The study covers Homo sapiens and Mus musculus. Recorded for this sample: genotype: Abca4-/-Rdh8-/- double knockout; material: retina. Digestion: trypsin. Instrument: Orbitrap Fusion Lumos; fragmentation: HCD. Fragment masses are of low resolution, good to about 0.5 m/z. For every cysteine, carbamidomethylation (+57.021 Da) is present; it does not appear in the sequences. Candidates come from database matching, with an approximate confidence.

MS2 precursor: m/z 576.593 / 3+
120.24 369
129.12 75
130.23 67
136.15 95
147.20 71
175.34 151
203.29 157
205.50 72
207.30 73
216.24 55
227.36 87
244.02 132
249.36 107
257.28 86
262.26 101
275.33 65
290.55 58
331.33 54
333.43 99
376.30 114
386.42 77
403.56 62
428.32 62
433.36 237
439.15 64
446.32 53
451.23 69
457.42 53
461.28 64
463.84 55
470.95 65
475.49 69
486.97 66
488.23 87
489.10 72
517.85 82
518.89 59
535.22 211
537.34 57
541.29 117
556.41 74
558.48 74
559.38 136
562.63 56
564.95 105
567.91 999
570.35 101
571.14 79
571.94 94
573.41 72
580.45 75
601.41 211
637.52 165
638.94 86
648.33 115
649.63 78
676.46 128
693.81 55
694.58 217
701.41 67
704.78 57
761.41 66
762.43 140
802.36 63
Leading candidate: FGGNPGGFGNQGGFGNSR as its M+1 isotope (70%); FGGN(deam)PGGFGNQGGFGNSR (10%); FGGNPGGFGN(deam)QGGFGNSR (5%)
Observed mass: 1726.757 Da (M+1 peak)
Explained peaks, assuming the first:
175.34	y1
433.36	y4
580.45	y5
637.52	y6
694.58	y7
638.94	b14-H2O(2+)
559.38	a7
262.26	y2 or b3
376.30	y3 or b4
120.24	immonium F